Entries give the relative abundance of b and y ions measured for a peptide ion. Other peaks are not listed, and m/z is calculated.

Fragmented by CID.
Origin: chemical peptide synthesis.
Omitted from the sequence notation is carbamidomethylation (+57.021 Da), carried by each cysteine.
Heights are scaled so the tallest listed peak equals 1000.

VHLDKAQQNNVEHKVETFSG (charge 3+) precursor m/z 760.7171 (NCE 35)
1376.692 / 10 <b12>
1247.649 / 20 <b11>
1246.606 / 30 <y11>
1148.581 / 20 <b10>
1132.563 / 50 <y10>
1103.056 / 30 <b19^2+>
1091.038 / 40 <y19^2+>
1059.540 / 150 <b18^2+>
1034.538 / 110 <b9>
1033.495 / 170 <y9>
1022.508 / 1000 <y18^2+>
986.006 / 160 <b17^2+>
965.966 / 240 <y17^2+>
935.482 / 170 <b16^2+>
920.495 / 30 <b8>
908.453 / 180 <y16^2+>
904.452 / 140 <y8>
870.961 / 190 <b15^2+>
844.405 / 120 <y15^2+>
821.426 / 80 <b14^2+>
808.887 / 30 <y14^2+>
792.436 / 30 <b7>
767.393 / 30 <y7>
744.857 / 140 <y13^2+>
688.849 / 190 <b12^2+>
680.828 / 90 <y12^2+>
664.378 / 100 <b6>
639.298 / 50 <y6>
624.328 / 130 <b11^2+>
593.341 / 70 <b5>
574.794 / 110 <b10^2+>
566.785 / 30 <y10^2+>
540.230 / 60 <y5>
517.773 / 30 <b9^2+>
465.246 / 60 <b4>
460.751 / 10 <b8^2+>
452.730 / 40 <y8^2+>
411.187 / 30 <y4>
384.200 / 20 <y7^2+>
350.219 / 110 <b3>
310.140 / 20 <y3>
297.174 / 10 <b5^2+>
237.135 / 130 <b2>

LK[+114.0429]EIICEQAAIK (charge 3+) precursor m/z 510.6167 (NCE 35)
871.471 / 90 <b6>
819.403 / 540 <y7>
711.440 / 410 <b5>
708.879 / 130 <y11^2+>
692.369 / 490 <b11^2+>
659.372 / 640 <y6>
635.827 / 170 <b10^2+>
600.308 / 220 <b9^2+>
598.356 / 450 <b4>
587.810 / 190 <y10^2+>
564.790 / 110 <b8^2+>
530.330 / 170 <y5>
523.289 / 20 <y9^2+>
500.760 / 1000 <b7^2+>
485.272 / 100 <b3>
466.747 / 170 <y8^2+>
436.239 / 630 <b6^2+>
410.205 / 820 <y7^2+>
402.271 / 130 <y4>
356.229 / 320 <b2>
331.234 / 110 <y3>
330.190 / 40 <y6^2+>
299.682 / 40 <b4^2+>
260.197 / 80 <y2>
243.140 / 90 <b3^2+>
201.639 / 20 <y4^2+>
147.113 / 50 <y1>

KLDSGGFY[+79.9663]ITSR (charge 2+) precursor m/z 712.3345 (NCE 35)
1295.567 / 320 <y11>
1249.550 / 40 <b11>
1182.483 / 700 <y10>
1162.518 / 60 <b10>
1067.456 / 1000 <y9>
1061.470 / 150 <b9>
980.424 / 540 <y8>
948.386 / 90 <b8>
923.402 / 550 <y7>
866.381 / 190 <y6>
719.312 / 180 <y5>
705.357 / 80 <b7>
648.287 / 180 <y11^2+>
625.279 / 40 <b11^2+>
591.745 / 40 <y10^2+>
558.288 / 90 <b6>
534.232 / 50 <y9^2+>
501.267 / 80 <b5>
490.716 / 20 <y8^2+>
476.283 / 220 <y4>
462.205 / 30 <y7^2+>
444.245 / 70 <b4>
433.694 / 20 <y6^2+>
363.199 / 210 <y3>
357.213 / 370 <b3>
262.151 / 80 <y2>
242.186 / 110 <b2>

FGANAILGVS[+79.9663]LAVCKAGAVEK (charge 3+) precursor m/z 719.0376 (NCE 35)
1293.660 / 10 <b13>
1194.592 / 30 <b12>
1145.635 / 20 <y11>
1123.555 / 20 <b11>
1032.551 / 150 <y10>
1010.471 / 50 <b10>
1004.518 / 210 <y20^2+>
976.008 / 240 <y19^2+>
961.514 / 60 <y9>
940.479 / 480 <b19^2+>
890.944 / 60 <b18^2+>
883.468 / 430 <y17^2+>
862.445 / 80 <y8>
855.426 / 50 <b17^2+>
847.949 / 410 <y16^2+>
843.472 / 60 <b9>
826.915 / 60 <b16^2+>
791.407 / 1000 <y15^2+>
744.404 / 40 <b8>
734.865 / 340 <y14^2+>
706.354 / 160 <y13^2+>
702.414 / 190 <y7>
687.382 / 350 <b7>
656.820 / 760 <y12^2+>
574.320 / 170 <y6>
573.321 / 120 <y11^2+>
516.779 / 60 <y10^2+>
503.282 / 70 <y5>
481.260 / 90 <y9^2+>
461.214 / 110 <b5>
446.261 / 40 <y4>
431.726 / 60 <y8^2+>
390.177 / 70 <b4>
375.224 / 30 <y3>
276.134 / 70 <b3>
205.097 / 10 <b2>

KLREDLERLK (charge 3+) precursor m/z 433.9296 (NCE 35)
658.425 / 132 <y5>
642.357 / 79 <b5>
586.343 / 1000 <y9^2+>
577.338 / 263 <b9^2+>
545.341 / 53 <y4>
529.801 / 105 <y8^2+>
520.796 / 53 <b8^2+>
416.298 / 53 <y3>
387.229 / 26 <y6^2+>
329.716 / 421 <y5^2+>
321.682 / 132 <b5^2+>

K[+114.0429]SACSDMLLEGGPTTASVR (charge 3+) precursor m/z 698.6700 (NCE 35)
1363.598 / 90 <b12>
1306.577 / 30 <b11>
1249.555 / 60 <b10>
1120.513 / 110 <b9>
1087.574 / 70 <y11>
1007.428 / 250 <b8>
974.490 / 410 <y10>
960.445 / 120 <b18^2+>
926.432 / 10 <y18^2+>
910.911 / 50 <b17^2+>
894.344 / 90 <b7>
882.916 / 20 <y17^2+>
867.395 / 180 <b16^2+>
847.398 / 40 <y16^2+>
845.448 / 1000 <y9>
831.877 / 90 <b15^2+>
788.426 / 550 <y8>
781.353 / 60 <b14^2+>
767.383 / 40 <y15^2+>
763.304 / 50 <b6>
731.405 / 660 <y7>
730.829 / 30 <b13^2+>
682.303 / 740 <b12^2+>
666.353 / 80 <y13^2+>
653.792 / 410 <b11^2+>
648.277 / 40 <b5>
634.352 / 100 <y6>
625.281 / 670 <b10^2+>
600.833 / 70 <y12^2+>
561.245 / 200 <b4>
560.760 / 340 <b9^2+>
544.291 / 210 <y11^2+>
533.304 / 160 <y5>
504.218 / 190 <b8^2+>
487.749 / 120 <y10^2+>
447.676 / 30 <b7^2+>
432.257 / 230 <y4>
423.227 / 40 <y9^2+>
401.214 / 20 <b3>
394.717 / 60 <y8^2+>
366.206 / 270 <y7^2+>
361.219 / 140 <y3>
330.177 / 30 <b2>
324.642 / 10 <b5^2+>
274.187 / 20 <y2>

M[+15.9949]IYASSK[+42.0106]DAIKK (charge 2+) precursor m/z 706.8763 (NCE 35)
1266.640 / 70 <b11>
1265.710 / 20 <y11>
1152.626 / 940 <y10>
1138.545 / 200 <b10>
1025.461 / 100 <b9>
989.563 / 1000 <y9>
954.424 / 150 <b8>
918.525 / 810 <y8>
839.397 / 50 <b7>
831.493 / 310 <y7>
744.461 / 160 <y6>
669.291 / 120 <b6>
633.359 / 170 <y11^2+>
582.259 / 60 <b5>
576.817 / 650 <y10^2+>
574.356 / 190 <y5>
569.776 / 60 <b10^2+>
513.234 / 80 <b9^2+>
495.227 / 190 <b4>
477.715 / 20 <b8^2+>
459.329 / 300 <y4>
424.190 / 450 <b3>
420.202 / 20 <b7^2+>
416.250 / 10 <y7^2+>
388.292 / 70 <y3>
372.734 / 30 <y6^2+>
275.208 / 140 <y2>
261.127 / 250 <b2>

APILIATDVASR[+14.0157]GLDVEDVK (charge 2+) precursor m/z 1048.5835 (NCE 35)
1950.054 / 70 <b19>
1850.986 / 710 <b18>
1814.986 / 20 <y17>
1735.959 / 180 <b17>
1701.902 / 70 <y16>
1606.916 / 190 <b16>
1588.818 / 220 <y15>
1517.781 / 120 <y14>
1507.848 / 1000 <b15>
1416.733 / 110 <y13>
1392.821 / 300 <b14>
1301.706 / 520 <y12>
1279.737 / 70 <b13>
1222.715 / 290 <b12>
1202.638 / 170 <y11>
1131.600 / 140 <y10>
1013.065 / 110 <y19^2+>
975.531 / 50 <b19^2+>
965.567 / 160 <b10>
964.539 / 50 <y18^2+>
925.997 / 240 <b18^2+>
907.997 / 110 <y17^2+>
894.529 / 80 <b9>
874.452 / 180 <y8>
868.483 / 80 <b17^2+>
851.455 / 40 <y16^2+>
817.430 / 60 <y7>
803.962 / 180 <b16^2+>
795.461 / 300 <b8>
759.394 / 60 <y14^2+>
754.428 / 280 <b15^2+>
704.346 / 130 <y6>
696.914 / 40 <b14^2+>
680.434 / 70 <b7>
651.357 / 10 <y12^2+>
640.372 / 110 <b13^2+>
611.861 / 40 <b12^2+>
589.319 / 620 <y5>
579.386 / 120 <b6>
508.349 / 170 <b5>
490.251 / 110 <y4>
395.265 / 140 <b4>
361.208 / 70 <y3>

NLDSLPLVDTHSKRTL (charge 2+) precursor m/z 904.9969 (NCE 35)
1466.833 / 70 <y13>
1420.743 / 30 <b13>
1379.801 / 10 <y12>
1292.648 / 70 <b12>
1266.716 / 1000 <y11>
1205.616 / 50 <b11>
1169.664 / 40 <y10>
1068.557 / 40 <b10>
1056.580 / 200 <y9>
967.509 / 70 <b9>
957.511 / 250 <y8>
852.483 / 100 <b8>
842.484 / 630 <y7>
839.450 / 240 <b15^2+>
791.433 / 270 <y14^2+>
788.926 / 130 <b14^2+>
753.414 / 100 <b7>
741.437 / 100 <y6>
733.920 / 790 <y13^2+>
690.404 / 160 <y12^2+>
640.330 / 20 <b6>
633.862 / 490 <y11^2+>
604.378 / 60 <y5>
585.336 / 20 <y10^2+>
543.277 / 70 <b5>
517.346 / 60 <y4>
479.259 / 20 <y8^2+>
430.193 / 50 <b4>
389.251 / 50 <y3>
343.161 / 30 <b3>

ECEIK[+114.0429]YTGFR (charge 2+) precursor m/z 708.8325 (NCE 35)
1242.546 / 60 <b9>
1127.584 / 130 <y8>
1095.478 / 30 <b8>
1038.456 / 60 <b7>
998.542 / 170 <y7>
937.408 / 80 <b6>
885.458 / 610 <y6>
774.345 / 100 <b5>
644.311 / 400 <y9^2+>
643.320 / 1000 <y5>
621.777 / 40 <b9^2+>
564.296 / 90 <y8^2+>
532.207 / 60 <b4>
519.732 / 40 <b7^2+>
499.775 / 130 <y7^2+>
480.257 / 500 <y4>
469.208 / 20 <b6^2+>
443.233 / 60 <y6^2+>
419.123 / 60 <b3>
379.209 / 360 <y3>
322.187 / 80 <y2>
290.081 / 30 <b2>

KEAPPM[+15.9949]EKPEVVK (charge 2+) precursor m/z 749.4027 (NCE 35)
1369.703 / 40 <y12>
1351.693 / 80 <b12>
1252.624 / 120 <b11>
1240.661 / 160 <y11>
1169.623 / 560 <y10>
1153.556 / 120 <b10>
1072.571 / 160 <y9>
1024.513 / 120 <b9>
927.460 / 200 <b8>
828.483 / 80 <y7>
799.365 / 160 <b7>
699.440 / 240 <y6>
685.355 / 960 <y12^2+>
676.350 / 920 <b12^2+>
670.323 / 80 <b6>
626.816 / 120 <b11^2+>
620.834 / 880 <y11^2+>
585.315 / 1000 <y10^2+>
571.345 / 280 <y5>
536.789 / 160 <y9^2+>
512.760 / 40 <b9^2+>
426.235 / 40 <b4>
345.250 / 80 <y3>
329.182 / 280 <b3>
246.181 / 40 <y2>

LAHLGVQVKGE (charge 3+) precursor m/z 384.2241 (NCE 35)
818.488 / 10 <b8>
719.420 / 51 <b7>
591.361 / 418 <b6>
560.304 / 388 <y5>
519.291 / 224 <y10^2+>
502.306 / 41 <b10^2+>
492.293 / 153 <b5>
483.772 / 92 <y9^2+>
473.795 / 31 <b9^2+>
435.271 / 41 <b4>
432.245 / 1000 <y4>
415.243 / 51 <y8^2+>
409.748 / 51 <b8^2+>
360.214 / 469 <b7^2+>
358.701 / 20 <y7^2+>
333.177 / 153 <y3>
330.190 / 41 <y6^2+>
322.187 / 71 <b3>
296.184 / 153 <b6^2+>
280.656 / 326 <y5^2+>
246.650 / 10 <b5^2+>
216.626 / 41 <y4^2+>
205.082 / 20 <y2>
185.128 / 20 <b2>

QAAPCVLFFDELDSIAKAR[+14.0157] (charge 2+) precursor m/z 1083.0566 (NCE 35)
1976.979 / 30 <b18>
1894.973 / 60 <y16>
1637.890 / 30 <y14>
1538.821 / 200 <y13>
1506.693 / 90 <b13>
1425.737 / 290 <y12>
1278.582 / 310 <b11>
1149.540 / 40 <b10>
1131.600 / 220 <y10>
1034.513 / 40 <b9>
1019.027 / 90 <y18^2+>
1016.573 / 240 <y9>
988.993 / 20 <b18^2+>
983.509 / 230 <y17^2+>
953.474 / 20 <b17^2+>
947.990 / 1000 <y16^2+>
899.464 / 20 <y15^2+>
887.444 / 100 <b8>
819.448 / 20 <y14^2+>
774.447 / 70 <y7>
769.914 / 30 <y13^2+>
740.376 / 30 <b7>
713.372 / 20 <y12^2+>
659.420 / 350 <y6>
627.292 / 10 <b6>
572.388 / 30 <y5>
528.224 / 20 <b5>
459.304 / 50 <y4>
388.267 / 10 <y3>
368.193 / 10 <b4>

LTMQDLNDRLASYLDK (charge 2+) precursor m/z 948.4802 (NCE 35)
1749.848 / 430 <b15>
1681.821 / 80 <y14>
1634.821 / 660 <b14>
1550.781 / 30 <y13>
1521.737 / 430 <b13>
1422.722 / 360 <y12>
1358.673 / 550 <b12>
1307.695 / 720 <y11>
1271.641 / 1000 <b11>
1200.604 / 380 <b10>
1194.611 / 400 <y10>
1087.520 / 200 <b9>
1080.568 / 210 <y9>
965.541 / 810 <y8>
931.419 / 970 <b8>
891.938 / 370 <y15^2+>
875.427 / 270 <b15^2+>
841.414 / 830 <y14^2+>
817.914 / 80 <b14^2+>
816.392 / 40 <b7>
809.440 / 270 <y7>
775.894 / 120 <y13^2+>
761.372 / 80 <b13^2+>
711.865 / 110 <y12^2+>
702.349 / 70 <b6>
696.356 / 400 <y6>
679.840 / 50 <b12^2+>
654.351 / 350 <y11^2+>
636.324 / 20 <b11^2+>
625.319 / 740 <y5>
600.806 / 40 <b10^2+>
589.265 / 340 <b5>
544.264 / 50 <b9^2+>
538.287 / 430 <y4>
474.238 / 60 <b4>
375.224 / 470 <y3>
346.180 / 20 <b3>